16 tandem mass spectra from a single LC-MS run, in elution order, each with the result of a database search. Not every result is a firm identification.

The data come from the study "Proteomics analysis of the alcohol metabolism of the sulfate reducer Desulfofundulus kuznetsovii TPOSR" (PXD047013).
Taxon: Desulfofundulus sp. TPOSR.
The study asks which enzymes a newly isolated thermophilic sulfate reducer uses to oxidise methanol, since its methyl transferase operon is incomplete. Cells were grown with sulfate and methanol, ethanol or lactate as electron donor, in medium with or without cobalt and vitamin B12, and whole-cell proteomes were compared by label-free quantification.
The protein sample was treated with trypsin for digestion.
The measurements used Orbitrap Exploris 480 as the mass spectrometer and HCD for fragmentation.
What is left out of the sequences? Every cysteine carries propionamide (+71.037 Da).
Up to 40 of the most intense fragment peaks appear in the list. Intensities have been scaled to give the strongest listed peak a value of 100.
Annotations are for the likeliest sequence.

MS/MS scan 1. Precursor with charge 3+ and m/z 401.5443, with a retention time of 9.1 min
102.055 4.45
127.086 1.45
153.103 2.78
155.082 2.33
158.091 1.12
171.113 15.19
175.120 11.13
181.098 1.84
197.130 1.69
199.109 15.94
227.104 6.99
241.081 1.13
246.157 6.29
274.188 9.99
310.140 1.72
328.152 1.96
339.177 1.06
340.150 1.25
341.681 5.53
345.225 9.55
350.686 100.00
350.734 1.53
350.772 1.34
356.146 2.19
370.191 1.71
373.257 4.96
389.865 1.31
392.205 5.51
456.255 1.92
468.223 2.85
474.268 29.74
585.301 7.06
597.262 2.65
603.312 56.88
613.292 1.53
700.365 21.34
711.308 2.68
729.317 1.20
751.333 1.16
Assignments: {"175.120": "y1", "274.188": "y2", "373.257": "y3", "729.317": "b6", "158.091": "y1-NH3", "700.365": "y6-NH3", "350.686": "y6-NH3^2", "339.177": "b3-H2O", "468.223": "b4-H2O", "597.262": "b5-H2O", "711.308": "b6-H2O", "102.055": "a1"}
Top candidate: EAREENTVVR (confidence 90%)
Error: +4.9 ppm; Residues whose order the peaks leave open: E1-N6
Probably co-isolated: TPEEVAR, 2+, precursor 401.21. Ions: b2 199.109, y2 246.157, b3 328.152, y3 345.225, y4 474.268, y5 603.312

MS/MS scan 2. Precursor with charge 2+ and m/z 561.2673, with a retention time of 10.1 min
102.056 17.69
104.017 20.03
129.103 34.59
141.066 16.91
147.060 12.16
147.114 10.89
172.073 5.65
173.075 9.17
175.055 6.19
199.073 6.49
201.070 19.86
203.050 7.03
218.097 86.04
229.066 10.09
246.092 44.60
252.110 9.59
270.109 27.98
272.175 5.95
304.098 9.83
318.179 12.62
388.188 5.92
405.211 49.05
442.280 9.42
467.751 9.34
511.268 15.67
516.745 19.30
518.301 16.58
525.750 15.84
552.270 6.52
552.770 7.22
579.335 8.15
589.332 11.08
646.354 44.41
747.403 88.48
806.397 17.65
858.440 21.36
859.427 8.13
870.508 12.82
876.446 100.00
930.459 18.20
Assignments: {"147.114": "y1", "318.179": "y3", "405.211": "y4", "518.301": "y5", "589.332": "y6", "646.354": "y7", "747.403": "y8", "876.446": "y9", "525.750": "y10^2", "246.092": "b2", "129.103": "y1-H2O", "388.188": "y4-NH3", "858.440": "y9-H2O", "859.427": "y9-NH3", "516.745": "y10-H2O^2", "218.097": "a2", "172.073": "int(GN)", "304.098": "int(CE)", "102.056": "immonium E"}
Top candidate: ACETGAISGNK (confidence 99%)
Error: +1.6 ppm; Residues whose order the peaks leave open: G9-N10

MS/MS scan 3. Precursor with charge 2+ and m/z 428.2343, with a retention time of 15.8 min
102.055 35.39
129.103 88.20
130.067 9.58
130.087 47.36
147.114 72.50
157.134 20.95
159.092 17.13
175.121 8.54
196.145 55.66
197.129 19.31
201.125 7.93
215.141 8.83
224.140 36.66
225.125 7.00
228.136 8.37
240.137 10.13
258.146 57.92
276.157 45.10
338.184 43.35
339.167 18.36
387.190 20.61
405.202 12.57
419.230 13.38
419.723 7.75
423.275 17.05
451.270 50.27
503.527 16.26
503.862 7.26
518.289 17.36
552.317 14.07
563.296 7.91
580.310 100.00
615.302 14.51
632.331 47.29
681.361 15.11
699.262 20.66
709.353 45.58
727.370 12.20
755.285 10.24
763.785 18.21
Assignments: {"147.114": "y1", "276.157": "y2", "405.202": "y3", "518.289": "y4", "338.184": "b3", "451.270": "b4", "580.310": "b5", "709.353": "b6", "129.103": "y1-H2O", "130.087": "y1-NH3", "258.146": "y2-H2O", "387.190": "y3-H2O", "423.275": "a4", "552.317": "a5", "681.361": "a6", "419.230": "precursor-H2O^2", "419.723": "precursor-NH3^2", "201.125": "int(SI)", "102.055": "immonium E"}
Top candidate: IHSIEEK (confidence 65%); LHSLEEK (confidence 15%)
These differ only by I and L, which have the same mass.

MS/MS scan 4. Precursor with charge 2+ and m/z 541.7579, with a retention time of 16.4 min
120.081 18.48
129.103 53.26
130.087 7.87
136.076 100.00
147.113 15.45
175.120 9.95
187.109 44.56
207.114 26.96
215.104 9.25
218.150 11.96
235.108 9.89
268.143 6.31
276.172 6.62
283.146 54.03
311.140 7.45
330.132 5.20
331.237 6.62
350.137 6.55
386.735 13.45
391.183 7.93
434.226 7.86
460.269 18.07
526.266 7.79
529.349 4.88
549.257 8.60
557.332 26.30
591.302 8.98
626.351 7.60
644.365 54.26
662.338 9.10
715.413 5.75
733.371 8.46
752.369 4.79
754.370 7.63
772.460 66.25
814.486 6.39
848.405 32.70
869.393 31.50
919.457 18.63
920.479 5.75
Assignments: {"147.113": "y1", "434.226": "y4", "549.257": "y5", "662.338": "y6", "733.371": "y7", "848.405": "y8", "235.108": "b2", "350.137": "b3", "129.103": "y1-H2O", "130.087": "y1-NH3", "207.114": "a2", "136.076": "immonium Y"}
Top candidate: YADALDTADK (confidence 99%)
Error: +7.8 ppm; Residues whose order the peaks leave open: Y1-A2, T7-D9
Probably co-isolated: YFKSPEIAK, 2+, precursor 541.80. Ions: y2 218.150, b2 311.140, y3 331.237, b4 526.266, y5 557.332, y6 644.365, b6 752.369, y7 772.460

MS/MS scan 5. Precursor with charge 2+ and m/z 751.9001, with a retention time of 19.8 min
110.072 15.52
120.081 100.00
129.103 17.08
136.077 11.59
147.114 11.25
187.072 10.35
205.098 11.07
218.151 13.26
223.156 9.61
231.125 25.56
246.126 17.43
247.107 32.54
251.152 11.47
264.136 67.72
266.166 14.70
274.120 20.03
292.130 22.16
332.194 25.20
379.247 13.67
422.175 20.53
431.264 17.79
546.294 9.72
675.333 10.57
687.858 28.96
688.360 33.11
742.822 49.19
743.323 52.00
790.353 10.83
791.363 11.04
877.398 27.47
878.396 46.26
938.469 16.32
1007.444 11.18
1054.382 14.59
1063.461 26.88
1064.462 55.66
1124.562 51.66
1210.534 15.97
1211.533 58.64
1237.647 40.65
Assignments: {"938.469": "y8", "1124.562": "y10", "1237.647": "y11", "687.858": "y12^2", "266.166": "b2", "379.247": "b3", "110.072": "immonium H", "120.081": "immonium F", "688.360": "y12^2 iso1"}
Top candidate: KHISVETEFGTVR (confidence 90%)
Error: -2.2 ppm; Residues whose order the peaks leave open: S4-V5, E6-R13
Probably co-isolated: QYFGESDEDVNAK, 2+, precursor 751.33. Ions: y1 147.114, y2 218.151, b2 292.130, y3 332.194, y4 431.264, y5 546.294, y6 675.333, y8 877.398, y10 1063.461, y11 1210.534

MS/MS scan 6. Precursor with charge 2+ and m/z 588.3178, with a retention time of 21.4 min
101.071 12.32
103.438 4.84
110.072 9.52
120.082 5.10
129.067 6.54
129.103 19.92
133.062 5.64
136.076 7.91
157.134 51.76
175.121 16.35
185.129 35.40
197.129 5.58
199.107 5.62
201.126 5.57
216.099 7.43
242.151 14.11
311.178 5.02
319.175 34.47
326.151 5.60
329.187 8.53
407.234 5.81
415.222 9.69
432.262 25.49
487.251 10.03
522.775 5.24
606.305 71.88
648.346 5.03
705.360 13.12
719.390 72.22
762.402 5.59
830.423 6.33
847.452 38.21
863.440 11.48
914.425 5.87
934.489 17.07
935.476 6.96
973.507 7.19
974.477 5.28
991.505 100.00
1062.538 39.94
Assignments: {"175.121": "y1", "319.175": "y3", "432.262": "y4", "606.305": "y5", "719.390": "y6", "847.452": "y7", "934.489": "y8", "991.505": "y9", "1062.538": "y10", "185.129": "b2", "242.151": "b3", "329.187": "b4", "830.423": "y7-NH3", "415.222": "y7-H2O^2", "973.507": "y9-H2O", "974.477": "y9-NH3", "487.251": "y9-H2O^2", "522.775": "y10-H2O^2", "311.178": "b4-H2O", "157.134": "a2", "129.067": "int(AG)", "216.099": "int(SQ)", "101.071": "immonium Q"}
Top candidate: LAGSQLCLGSR (confidence 99%)
Error: +7.0 ppm; Residues whose order the peaks leave open: G9-S10

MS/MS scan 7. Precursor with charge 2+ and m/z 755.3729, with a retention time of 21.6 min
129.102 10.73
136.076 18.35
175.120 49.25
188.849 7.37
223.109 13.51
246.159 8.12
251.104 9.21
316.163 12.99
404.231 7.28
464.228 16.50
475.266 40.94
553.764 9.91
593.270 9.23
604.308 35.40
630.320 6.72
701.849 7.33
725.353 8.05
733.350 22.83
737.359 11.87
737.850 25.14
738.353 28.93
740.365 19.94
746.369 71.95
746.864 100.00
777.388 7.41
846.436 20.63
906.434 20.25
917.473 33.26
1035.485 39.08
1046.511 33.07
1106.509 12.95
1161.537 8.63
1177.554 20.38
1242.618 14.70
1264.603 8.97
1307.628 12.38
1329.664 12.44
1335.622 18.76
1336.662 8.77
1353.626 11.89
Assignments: {"175.120": "y1", "246.159": "y2", "404.231": "y4", "475.266": "y5", "604.308": "y6", "733.350": "y7", "846.436": "y8", "917.473": "y9", "1046.511": "y10", "630.320": "y12^2", "251.104": "b2", "464.228": "b4", "593.270": "b5", "777.388": "b7", "906.434": "b8", "1035.485": "b9", "1106.509": "b10", "553.764": "b10^2", "1177.554": "b11", "1264.603": "b12", "1335.622": "b13", "316.163": "y3-NH3", "1242.618": "y12-NH3", "1329.664": "y13-NH3", "223.109": "a2", "1307.628": "a13", "746.369": "precursor-H2O^2", "746.864": "precursor-NH3^2", "136.076": "immonium Y"}
Top candidate: YSGREALEEAASAR (confidence 99%)
Error: +6.2 ppm; Residues whose order the peaks leave open: Y1-S2, G3-R4

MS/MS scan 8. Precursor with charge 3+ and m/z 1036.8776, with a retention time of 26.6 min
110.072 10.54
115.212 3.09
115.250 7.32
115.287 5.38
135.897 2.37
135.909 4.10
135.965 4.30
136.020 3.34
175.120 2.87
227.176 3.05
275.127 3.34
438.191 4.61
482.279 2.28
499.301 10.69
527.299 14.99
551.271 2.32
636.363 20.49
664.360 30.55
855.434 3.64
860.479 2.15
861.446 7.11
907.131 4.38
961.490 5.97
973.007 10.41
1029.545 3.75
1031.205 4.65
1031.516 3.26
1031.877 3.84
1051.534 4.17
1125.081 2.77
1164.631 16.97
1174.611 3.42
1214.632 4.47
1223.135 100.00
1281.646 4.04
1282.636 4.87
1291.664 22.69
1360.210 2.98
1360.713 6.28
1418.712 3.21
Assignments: {"175.120": "y1", "1051.534": "y8", "1164.631": "y9", "1125.081": "y19^2", "1174.611": "y20^2", "1223.135": "y21^2", "1291.664": "y22^2", "1360.210": "y23^2", "907.131": "y23^3", "961.490": "y24^3", "227.176": "b2", "527.299": "b4", "664.360": "b5", "860.479": "b7", "973.007": "b17^2", "1029.545": "b18^2", "1214.632": "y21-NH3^2", "499.301": "a4", "636.363": "a5", "1031.205": "precursor-NH3^3", "275.127": "int(HH)", "438.191": "int(YHH)", "551.271": "int(LYHH)", "110.072": "immonium H", "1360.713": "y23^2 iso1"}
Top candidate: LLYHHPVTGQVVAREEDIPFYQNQVR (confidence 90%)
Error: +5.4 ppm; Residues whose order the peaks leave open: T8-D17, P19-V25

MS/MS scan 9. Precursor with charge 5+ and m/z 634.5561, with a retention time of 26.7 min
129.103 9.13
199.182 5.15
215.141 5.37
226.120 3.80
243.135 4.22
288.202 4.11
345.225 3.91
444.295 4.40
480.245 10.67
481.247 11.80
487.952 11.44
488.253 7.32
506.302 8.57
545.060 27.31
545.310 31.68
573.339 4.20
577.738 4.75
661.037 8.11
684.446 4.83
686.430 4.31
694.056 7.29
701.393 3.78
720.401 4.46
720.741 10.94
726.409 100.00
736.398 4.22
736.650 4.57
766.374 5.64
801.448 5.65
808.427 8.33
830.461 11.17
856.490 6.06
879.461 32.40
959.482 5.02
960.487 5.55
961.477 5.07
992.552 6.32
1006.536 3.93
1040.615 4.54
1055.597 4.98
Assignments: {"345.225": "y3", "444.295": "y4", "573.339": "y5", "686.430": "y6", "801.448": "y7", "661.037": "y18^3", "694.056": "y19^3", "726.409": "y20^3", "808.427": "b7", "879.461": "b8", "992.552": "b9", "545.310": "b10^2", "199.182": "a2", "215.141": "int(IT)", "243.135": "int(LE)", "481.247": "int(ITHE)"}
Top candidate: LITHEVDALPVVRPVEGGDKNKDLEVIGR (confidence 90%)
Error: +4.4 ppm; Residues whose order the peaks leave open: L1-D7, V12-K22, I27-R29

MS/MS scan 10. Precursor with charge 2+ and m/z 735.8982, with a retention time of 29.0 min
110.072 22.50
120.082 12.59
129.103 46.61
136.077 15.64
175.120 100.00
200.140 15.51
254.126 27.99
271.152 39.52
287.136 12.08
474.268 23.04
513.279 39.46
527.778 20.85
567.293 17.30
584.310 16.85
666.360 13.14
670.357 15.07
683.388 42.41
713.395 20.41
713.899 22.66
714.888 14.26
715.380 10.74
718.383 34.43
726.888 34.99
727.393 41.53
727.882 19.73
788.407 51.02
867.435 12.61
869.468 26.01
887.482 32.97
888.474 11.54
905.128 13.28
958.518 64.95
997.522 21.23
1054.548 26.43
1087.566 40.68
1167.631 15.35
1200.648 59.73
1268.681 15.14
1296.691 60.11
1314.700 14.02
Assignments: {"175.120": "y1", "474.268": "y4", "788.407": "y6", "887.482": "y7", "958.518": "y8", "1087.566": "y9", "1200.648": "y10", "271.152": "b3", "513.279": "b5", "584.310": "b6", "683.388": "b7", "869.468": "b8", "997.522": "b9", "1054.548": "b10", "527.778": "b10^2", "1167.631": "b11", "1296.691": "b12", "287.136": "y2-NH3", "670.357": "y11-NH3^2", "254.126": "b3-NH3", "567.293": "b6-NH3", "666.360": "b7-NH3", "1268.681": "a12", "726.888": "precursor-H2O^2", "727.393": "precursor-NH3^2"}
Top candidate: GGRLEAVWQGIER (confidence 99%)
Error: +5.4 ppm; Residues whose order the peaks leave open: G1-R3

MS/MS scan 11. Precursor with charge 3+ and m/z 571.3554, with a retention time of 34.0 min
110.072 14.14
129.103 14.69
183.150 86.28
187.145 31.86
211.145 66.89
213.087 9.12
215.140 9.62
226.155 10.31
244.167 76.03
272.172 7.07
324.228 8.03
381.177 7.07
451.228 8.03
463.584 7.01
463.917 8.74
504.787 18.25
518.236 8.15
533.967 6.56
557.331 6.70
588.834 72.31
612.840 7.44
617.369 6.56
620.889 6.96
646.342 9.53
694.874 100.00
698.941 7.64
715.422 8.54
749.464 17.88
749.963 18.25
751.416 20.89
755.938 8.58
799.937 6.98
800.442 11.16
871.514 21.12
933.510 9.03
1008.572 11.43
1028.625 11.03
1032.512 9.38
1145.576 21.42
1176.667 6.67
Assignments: {"617.369": "y5", "1028.625": "y9", "620.889": "y11^2", "698.941": "y13^2", "749.464": "y14^2", "215.140": "b2", "129.103": "y1-H2O", "187.145": "a2", "749.963": "y14^2 iso1"}
Top candidate: TLTGVLVNAIIGEKRK (confidence 90%)
Error: +5.1 ppm; Residues whose order the peaks leave open: T1-L2, G4-V5, L6-V7, N8-I11, G12-K16
Probably co-isolated: LPLPDPAHGVVQMLPK, 3+, precursor 571.33. Ions: b2 211.145, y2 244.167, b3 324.228, y6 715.422, y8 871.514, y9 1008.572, y11 1176.667

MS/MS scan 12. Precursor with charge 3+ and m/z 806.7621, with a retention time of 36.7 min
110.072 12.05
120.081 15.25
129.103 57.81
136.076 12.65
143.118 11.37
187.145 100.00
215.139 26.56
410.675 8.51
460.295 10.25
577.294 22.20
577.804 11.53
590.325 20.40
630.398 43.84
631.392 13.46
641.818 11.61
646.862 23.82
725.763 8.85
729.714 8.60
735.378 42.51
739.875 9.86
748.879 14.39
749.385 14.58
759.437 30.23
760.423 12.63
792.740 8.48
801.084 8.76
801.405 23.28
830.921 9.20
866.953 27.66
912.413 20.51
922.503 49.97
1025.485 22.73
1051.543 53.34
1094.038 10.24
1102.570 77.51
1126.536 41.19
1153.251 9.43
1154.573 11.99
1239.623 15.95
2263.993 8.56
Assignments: {"460.295": "y4", "630.398": "y6", "759.437": "y7", "922.503": "y8", "1051.543": "y9", "590.325": "y10^2", "646.862": "y11^2", "1102.570": "y19^2", "735.378": "y19^3", "215.139": "b2", "1126.536": "b10", "1239.623": "b11", "748.879": "b13^2", "1094.038": "y19-NH3^2", "739.875": "b13-H2O^2", "187.145": "a2", "801.084": "precursor-NH3^3", "136.076": "immonium Y", "749.385": "b13^2 iso1"}
Top candidate: TLPDGREIEDLKEYEGLITAR (confidence 90%)
Error: +8.5 ppm; Residues whose order the peaks leave open: T1-L2, P3-D10, G16-L17, I18-R21

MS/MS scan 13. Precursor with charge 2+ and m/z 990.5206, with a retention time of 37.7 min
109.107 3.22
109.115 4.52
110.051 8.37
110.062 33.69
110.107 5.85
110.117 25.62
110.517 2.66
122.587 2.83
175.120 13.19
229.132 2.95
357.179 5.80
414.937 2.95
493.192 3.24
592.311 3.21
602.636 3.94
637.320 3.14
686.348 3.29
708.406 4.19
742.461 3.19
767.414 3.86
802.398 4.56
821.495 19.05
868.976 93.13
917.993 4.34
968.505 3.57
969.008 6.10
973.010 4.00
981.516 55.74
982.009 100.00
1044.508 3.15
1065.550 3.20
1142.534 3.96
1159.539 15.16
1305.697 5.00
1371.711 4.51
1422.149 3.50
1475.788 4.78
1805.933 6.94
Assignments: {"175.120": "y1", "708.406": "y6", "821.495": "y7", "1065.550": "y9", "868.976": "y15^2", "357.179": "b3", "1044.508": "b9", "1159.539": "b10", "1371.711": "b12", "686.348": "b12^2", "1805.933": "b16", "229.132": "y2-NH3", "592.311": "y5-NH3", "1305.697": "y11-NH3", "1475.788": "y13-NH3", "917.993": "y16-NH3^2", "1142.534": "b10-NH3", "802.398": "b14-H2O^2", "981.516": "precursor-H2O^2", "982.009": "precursor-NH3^2"}
Top candidate: QDLMGITREDLVYSIAR (confidence 99%)
Error: +6.1 ppm; Residues whose order the peaks leave open: Q1-D2, M4-R8, Y13-A16

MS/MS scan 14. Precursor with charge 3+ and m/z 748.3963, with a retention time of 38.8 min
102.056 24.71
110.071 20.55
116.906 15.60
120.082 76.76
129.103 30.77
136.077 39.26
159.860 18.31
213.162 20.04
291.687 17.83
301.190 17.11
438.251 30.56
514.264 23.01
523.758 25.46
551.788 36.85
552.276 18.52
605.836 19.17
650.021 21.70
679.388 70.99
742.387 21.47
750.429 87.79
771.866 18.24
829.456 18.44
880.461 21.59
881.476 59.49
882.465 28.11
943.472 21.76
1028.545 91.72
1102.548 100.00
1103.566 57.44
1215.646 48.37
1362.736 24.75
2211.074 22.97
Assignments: {"301.190": "y3", "438.251": "y4", "679.388": "y7", "750.429": "y8", "881.476": "y9", "1028.545": "y10", "829.456": "b7", "1102.548": "b10", "551.788": "b10^2", "1215.646": "b11", "1362.736": "b12", "129.103": "y1-H2O", "514.264": "b9-H2O^2", "742.387": "precursor-H2O^3", "102.056": "immonium E", "110.071": "immonium H", "120.082": "immonium F"}
Top candidate: LRPVDFTSEGIFMAGLAHGPK (confidence 90%)
Error: +4.5 ppm; Residues whose order the peaks leave open: L1-T7, S8-G10, G15-A17, G19-K21

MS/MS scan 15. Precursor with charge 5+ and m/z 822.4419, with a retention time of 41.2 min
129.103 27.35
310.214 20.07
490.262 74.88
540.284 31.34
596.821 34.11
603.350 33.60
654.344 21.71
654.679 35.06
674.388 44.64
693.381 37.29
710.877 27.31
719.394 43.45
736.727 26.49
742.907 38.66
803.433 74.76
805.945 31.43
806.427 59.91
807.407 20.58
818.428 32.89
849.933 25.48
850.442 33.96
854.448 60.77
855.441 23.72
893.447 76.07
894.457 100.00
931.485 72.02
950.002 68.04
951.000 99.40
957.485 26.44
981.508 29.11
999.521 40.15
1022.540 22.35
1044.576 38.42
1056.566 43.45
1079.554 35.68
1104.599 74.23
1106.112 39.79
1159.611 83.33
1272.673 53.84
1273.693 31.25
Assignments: {"719.394": "y14^2", "806.427": "y15^2", "849.933": "y16^2", "893.447": "y17^2", "950.002": "y18^2", "1104.599": "y21^2", "736.727": "y21^3", "693.381": "b12^2", "742.907": "b13^2", "894.457": "b15^2", "951.000": "b16^2", "999.521": "b17^2", "710.877": "y14-NH3^2", "310.214": "int(PLV)", "850.442": "y16^2 iso1"}
Top candidate: KPPIIDHEVIDQVCELPLVISSCPLGAISPDKTPEGR (confidence 90%)
Error: +8.4 ppm; Residues whose order the peaks leave open: K1-Q12, C14-E15, L18-V19, P24-R37

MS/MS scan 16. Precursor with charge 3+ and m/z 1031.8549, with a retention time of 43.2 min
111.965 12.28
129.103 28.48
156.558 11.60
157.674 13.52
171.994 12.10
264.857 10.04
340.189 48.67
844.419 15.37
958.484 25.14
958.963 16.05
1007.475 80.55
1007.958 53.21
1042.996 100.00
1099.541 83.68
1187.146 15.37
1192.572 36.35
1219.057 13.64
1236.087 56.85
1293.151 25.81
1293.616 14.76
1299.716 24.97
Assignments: {"844.419": "y14^2", "958.963": "y17^2", "1007.475": "y18^2", "1042.996": "y19^2", "1099.541": "y20^2", "1192.572": "y21^2", "1236.087": "y22^2", "340.189": "int(PLE)"}
Top candidate: AVPLEISWIAPGGDVLDEEEAREEIAER (confidence 90%)
Error: +4.1 ppm; Residues whose order the peaks leave open: A1-I6, G12-D14, V15-R28